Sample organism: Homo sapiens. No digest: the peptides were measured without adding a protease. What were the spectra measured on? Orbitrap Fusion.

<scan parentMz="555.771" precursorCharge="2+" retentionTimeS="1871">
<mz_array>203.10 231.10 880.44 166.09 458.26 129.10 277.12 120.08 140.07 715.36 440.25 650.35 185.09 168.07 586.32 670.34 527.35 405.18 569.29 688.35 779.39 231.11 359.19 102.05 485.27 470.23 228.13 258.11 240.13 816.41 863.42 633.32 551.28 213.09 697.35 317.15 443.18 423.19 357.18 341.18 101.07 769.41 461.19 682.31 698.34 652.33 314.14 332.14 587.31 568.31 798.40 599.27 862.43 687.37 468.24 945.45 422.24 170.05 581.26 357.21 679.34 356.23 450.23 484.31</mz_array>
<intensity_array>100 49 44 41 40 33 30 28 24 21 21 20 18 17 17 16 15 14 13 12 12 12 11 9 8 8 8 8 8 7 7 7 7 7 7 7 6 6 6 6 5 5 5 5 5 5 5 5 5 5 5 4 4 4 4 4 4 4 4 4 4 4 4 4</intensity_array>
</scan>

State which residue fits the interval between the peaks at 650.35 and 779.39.
The match is glutamate (E): gap 129.04, residue mass 129.04.

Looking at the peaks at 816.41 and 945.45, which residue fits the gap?
Delta = 129.04; match: glutamate (E) (residue mass 129.04).

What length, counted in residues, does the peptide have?
9 residues in total.

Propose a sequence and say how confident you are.
TETEKVQEF (secure, 99%)

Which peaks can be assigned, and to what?
  102.05 immonium E
  120.08 immonium F
  166.09 y1
  203.10 a2
  213.09 b2-H2O
  228.13 internal-VQ
  231.10 b2
  258.11 internal-QE
  277.12 y2-H2O
  314.14 b3-H2O
  332.14 b3
  341.18 internal-TEK-H2O
  356.23 internal-KVQ
  357.18 internal-VQE
  357.21 internal-EKV
  359.19 internal-TEK
  405.18 y3-H2O
  423.19 y3
  443.18 b4-H2O
  458.26 internal-TEKV
  461.19 b4
  485.27 internal-EKVQ
  633.32 y5-NH3
  650.35 y5
  670.34 b6-H2O
  688.35 b6
  779.39 y6
  798.40 b7-H2O
  816.41 b7
  862.43 y7-H2O
  863.42 y7-NH3
  880.44 y7
  945.45 b8

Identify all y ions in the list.
y1, y3, y5, y6 and y7.

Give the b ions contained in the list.
b2, b3, b4, b6, b7 and b8.

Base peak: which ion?
The peak at m/z 203.10 is a2: the first 2 residues (TE), charge 1+, minus CO.

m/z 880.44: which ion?
m/z 880.44 is labelled y7, which refers to the last 7 residues (TEKVQEF), charge 1+.